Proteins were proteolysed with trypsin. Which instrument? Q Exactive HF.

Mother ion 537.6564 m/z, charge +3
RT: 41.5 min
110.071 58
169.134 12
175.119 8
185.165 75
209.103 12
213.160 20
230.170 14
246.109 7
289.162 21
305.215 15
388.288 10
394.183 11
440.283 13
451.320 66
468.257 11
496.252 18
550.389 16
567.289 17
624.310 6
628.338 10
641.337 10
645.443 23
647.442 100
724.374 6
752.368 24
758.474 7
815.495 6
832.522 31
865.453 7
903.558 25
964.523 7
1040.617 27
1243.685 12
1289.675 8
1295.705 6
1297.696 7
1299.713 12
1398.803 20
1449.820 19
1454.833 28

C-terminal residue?
Lysine, i.e. K.

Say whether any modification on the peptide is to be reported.
Yes. The peptide carries the following: a TMTpro tag on K13.

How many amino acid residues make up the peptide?
Residue count: 13.

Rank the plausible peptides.
1) VLSGTIHAGQPVK[+304.2071] 0.99

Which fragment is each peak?
immonium H (110.071), a2 (185.165), internal HA (209.103), b2 (213.160), internal SGT (246.109), cleaved tag (305.215), internal HAGQ (394.183), y1 (451.320), y2 (550.389), y3 (647.442), y4-NH3 (758.474), y5-NH3 (815.495), y5 (832.522), y6 (903.558), b10 (964.523), y7 (1040.617), y11 (1398.803)

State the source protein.
116 kDa U5 small nuclear ribonucleoprotein component (Eftud2, F1LM66), residues 493 to 505.